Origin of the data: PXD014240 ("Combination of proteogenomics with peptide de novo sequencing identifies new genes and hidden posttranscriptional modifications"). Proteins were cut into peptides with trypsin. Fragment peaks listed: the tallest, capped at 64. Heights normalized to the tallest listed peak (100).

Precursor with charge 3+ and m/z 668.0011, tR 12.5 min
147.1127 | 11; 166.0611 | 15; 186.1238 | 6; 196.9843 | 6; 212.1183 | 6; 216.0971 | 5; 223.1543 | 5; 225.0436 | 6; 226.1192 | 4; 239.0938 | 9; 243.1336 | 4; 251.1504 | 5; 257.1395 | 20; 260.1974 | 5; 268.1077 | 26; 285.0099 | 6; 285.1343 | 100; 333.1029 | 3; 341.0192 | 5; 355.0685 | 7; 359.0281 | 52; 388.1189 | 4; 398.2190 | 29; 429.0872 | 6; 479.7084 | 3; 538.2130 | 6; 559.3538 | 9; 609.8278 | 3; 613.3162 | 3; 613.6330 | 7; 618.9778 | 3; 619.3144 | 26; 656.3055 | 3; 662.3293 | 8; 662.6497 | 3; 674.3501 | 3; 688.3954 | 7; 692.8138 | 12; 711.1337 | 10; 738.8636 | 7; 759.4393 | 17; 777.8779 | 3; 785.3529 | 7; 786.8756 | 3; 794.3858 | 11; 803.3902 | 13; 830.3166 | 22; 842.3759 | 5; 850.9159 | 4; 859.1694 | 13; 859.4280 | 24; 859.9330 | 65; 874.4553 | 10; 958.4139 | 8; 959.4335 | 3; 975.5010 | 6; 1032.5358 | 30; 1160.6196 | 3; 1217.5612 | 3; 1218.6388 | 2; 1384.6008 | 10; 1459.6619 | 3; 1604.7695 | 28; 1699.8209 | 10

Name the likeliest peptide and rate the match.
FHIEEEGKGTDAEGNKIK, 0.99

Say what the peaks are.
  147.1127 y1
  260.1974 y2
  559.3538 y5
  688.3954 y6
  759.4393 y7
  874.4553 y8
  975.5010 y9
  1032.5358 y10
  1160.6196 y11
  1604.7695 y15
  859.4280 y16++
  618.9778 y17+++
  285.1343 b2
  398.2190 b3
  656.3055 b5
  785.3529 b6
  842.3759 b7
  794.3858 y15-NH3++
  1699.8209 y16-H2O
  850.9159 y16-NH3++
  257.1395 a2
  662.3293 p-NH3+++
  186.1238 internal GK
  223.1543 internal HI-CO
  243.1336 internal IE
  251.1504 internal HI